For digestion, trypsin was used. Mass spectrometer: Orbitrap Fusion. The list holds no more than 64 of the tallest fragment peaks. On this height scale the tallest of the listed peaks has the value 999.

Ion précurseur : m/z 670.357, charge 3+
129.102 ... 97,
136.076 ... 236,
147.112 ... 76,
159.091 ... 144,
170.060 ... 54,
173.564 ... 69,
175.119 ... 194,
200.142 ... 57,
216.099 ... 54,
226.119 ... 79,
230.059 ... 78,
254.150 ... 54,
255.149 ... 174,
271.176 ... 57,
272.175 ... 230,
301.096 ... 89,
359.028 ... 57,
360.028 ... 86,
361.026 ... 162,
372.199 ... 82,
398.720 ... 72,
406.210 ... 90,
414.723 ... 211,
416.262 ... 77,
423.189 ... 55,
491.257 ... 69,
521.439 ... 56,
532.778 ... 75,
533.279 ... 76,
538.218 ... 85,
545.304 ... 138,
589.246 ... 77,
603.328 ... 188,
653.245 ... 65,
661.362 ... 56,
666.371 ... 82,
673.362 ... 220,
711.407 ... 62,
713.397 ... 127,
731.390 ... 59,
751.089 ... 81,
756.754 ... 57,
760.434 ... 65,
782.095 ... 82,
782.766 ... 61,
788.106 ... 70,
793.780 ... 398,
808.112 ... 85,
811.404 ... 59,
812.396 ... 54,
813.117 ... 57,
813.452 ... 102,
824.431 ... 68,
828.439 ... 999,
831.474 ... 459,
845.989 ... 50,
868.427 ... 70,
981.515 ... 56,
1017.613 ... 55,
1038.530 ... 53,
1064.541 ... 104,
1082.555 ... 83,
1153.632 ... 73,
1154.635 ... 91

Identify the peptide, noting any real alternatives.
SQRPTGPSGLTVPQSPMLR
Conf.: 0.99
Could also be: nothing close

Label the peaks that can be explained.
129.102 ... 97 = ?,
136.076 ... 236 = ?,
147.112 ... 76 = ?,
159.091 ... 144 = ?,
170.060 ... 54 = ?,
173.564 ... 69 = ?,
175.119 ... 194 = y1,
200.142 ... 57 = ?,
216.099 ... 54 = b2,
226.119 ... 79 = ?,
230.059 ... 78 = ?,
254.150 ... 54 = ?,
255.149 ... 174 = ?,
271.176 ... 57 = y2-NH3,
272.175 ... 230 = ?,
301.096 ... 89 = ?,
359.028 ... 57 = ?,
360.028 ... 86 = ?,
361.026 ... 162 = ?,
372.199 ... 82 = b3,
398.720 ... 72 = ?,
406.210 ... 90 = b8++,
414.723 ... 211 = y7++,
416.262 ... 77 = ?,
423.189 ... 55 = ?,
491.257 ... 69 = b10++,
521.439 ... 56 = ?,
532.778 ... 75 = b11-H2O++,
533.279 ... 76 = b11-H2O++ iso1,
538.218 ... 85 = ?,
545.304 ... 138 = ?,
589.246 ... 77 = ?,
603.328 ... 188 = y5,
653.245 ... 65 = ?,
661.362 ... 56 = ?,
666.371 ... 82 = ?,
673.362 ... 220 = ?,
711.407 ... 62 = ?,
713.397 ... 127 = ?,
731.390 ... 59 = y6,
751.089 ... 81 = ?,
756.754 ... 57 = ?,
760.434 ... 65 = ?,
782.095 ... 82 = ?,
782.766 ... 61 = ?,
788.106 ... 70 = ?,
793.780 ... 398 = ?,
808.112 ... 85 = ?,
811.404 ... 59 = b8,
812.396 ... 54 = ?,
813.117 ... 57 = ?,
813.452 ... 102 = ?,
824.431 ... 68 = ?,
828.439 ... 999 = y7,
831.474 ... 459 = ?,
845.989 ... 50 = ?,
868.427 ... 70 = b9,
981.515 ... 56 = b10,
1017.613 ... 55 = ?,
1038.530 ... 53 = ?,
1064.541 ... 104 = b11-H2O,
1082.555 ... 83 = b11,
1153.632 ... 73 = ?,
1154.635 ... 91 = ?